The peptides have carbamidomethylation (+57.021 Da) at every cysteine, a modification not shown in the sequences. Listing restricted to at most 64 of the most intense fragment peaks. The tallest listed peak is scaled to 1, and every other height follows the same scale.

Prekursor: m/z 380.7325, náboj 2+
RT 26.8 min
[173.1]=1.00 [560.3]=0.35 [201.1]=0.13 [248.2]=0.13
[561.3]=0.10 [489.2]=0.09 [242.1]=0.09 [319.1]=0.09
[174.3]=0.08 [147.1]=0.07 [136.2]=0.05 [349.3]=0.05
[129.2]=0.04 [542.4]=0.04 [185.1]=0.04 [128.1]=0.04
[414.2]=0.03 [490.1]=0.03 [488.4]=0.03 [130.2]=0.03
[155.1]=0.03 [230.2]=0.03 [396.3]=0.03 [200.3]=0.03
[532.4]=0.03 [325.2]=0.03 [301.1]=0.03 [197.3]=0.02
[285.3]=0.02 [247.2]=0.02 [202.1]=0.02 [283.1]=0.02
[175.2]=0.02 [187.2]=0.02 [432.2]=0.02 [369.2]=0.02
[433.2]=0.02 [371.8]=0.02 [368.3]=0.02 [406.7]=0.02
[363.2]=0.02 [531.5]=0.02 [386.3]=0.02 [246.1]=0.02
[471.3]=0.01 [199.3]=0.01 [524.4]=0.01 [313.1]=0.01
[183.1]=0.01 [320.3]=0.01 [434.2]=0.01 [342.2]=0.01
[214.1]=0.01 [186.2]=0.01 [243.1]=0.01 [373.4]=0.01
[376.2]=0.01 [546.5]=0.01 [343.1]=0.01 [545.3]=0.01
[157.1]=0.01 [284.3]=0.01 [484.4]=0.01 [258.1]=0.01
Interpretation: SLAGLATK (99%)
Modified residues: none
Theoretical neutral mass: 759.4491 Da
Error: +1.8 ppm
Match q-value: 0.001
From protein: Translation initiation factor 2 (TK0001_5588, A0A2N9AXV3)
Protein's organism: Methylorubrum extorquens
Order taken from the database: S1-L2, G4-L5
Fragment annotation: {"y1-H2O": 129.2, "y1": 147.1, "a2": 173.1, "b2": 201.1, "y2": 248.2, "y3": 319.1, "y5": 489.2, "y5 M+1": 490.1, "y6-H2O": 542.4, "y6": 560.3, "y6 M+1": 561.3}

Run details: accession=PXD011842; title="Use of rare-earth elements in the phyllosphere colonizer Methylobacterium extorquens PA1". The sample under study is from Methylorubrum extorquens PA1. Sample details: strain: PA1; material: bacterial cells; setting: in planta (Arabidopsis thaliana phyllosphere). The sample was digested using trypsin. Spectra were recorded on Orbitrap Fusion using HCD fragmentation. Fragment m/z values are accurate only to about 0.5.